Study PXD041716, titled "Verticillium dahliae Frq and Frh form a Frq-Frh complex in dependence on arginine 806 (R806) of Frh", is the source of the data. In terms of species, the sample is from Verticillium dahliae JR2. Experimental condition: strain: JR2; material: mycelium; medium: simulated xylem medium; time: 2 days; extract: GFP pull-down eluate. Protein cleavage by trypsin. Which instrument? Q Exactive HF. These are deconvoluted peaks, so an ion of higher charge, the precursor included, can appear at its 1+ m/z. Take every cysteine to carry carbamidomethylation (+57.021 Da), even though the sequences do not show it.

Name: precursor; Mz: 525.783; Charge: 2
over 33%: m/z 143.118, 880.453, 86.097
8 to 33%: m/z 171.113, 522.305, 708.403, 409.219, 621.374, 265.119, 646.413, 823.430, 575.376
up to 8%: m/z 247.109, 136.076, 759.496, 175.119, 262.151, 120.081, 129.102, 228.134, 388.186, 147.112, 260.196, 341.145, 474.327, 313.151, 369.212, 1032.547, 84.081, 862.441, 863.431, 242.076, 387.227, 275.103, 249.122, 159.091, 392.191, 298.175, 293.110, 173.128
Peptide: GLGN[Deamidated]SVIFSR [secure]
Mods: deamidation on N4; Elemental formula: C46H75N13O15; Calculated mass: 1049.5506 Da; Share of listed intensity explained: 76%; Bonds covered: 8 of 9; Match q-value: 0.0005; Species: Verticillium dahliae; Observed mass: 1049.551 Da; Stretches of unproven order: G1-L2
Peak assignments: {"imm L/I": 86.097, "imm F": 120.081, "a2": 143.118, "b2": 171.113, "y1": 175.119, "b3": 228.134, "y2": 262.151, "y3-17": 392.191, "y3": 409.219, "y4": 522.305, "y5": 621.374, "y6": 708.403, "y7": 823.430, "y8-18": 862.441, "y8-17": 863.431, "y8": 880.453}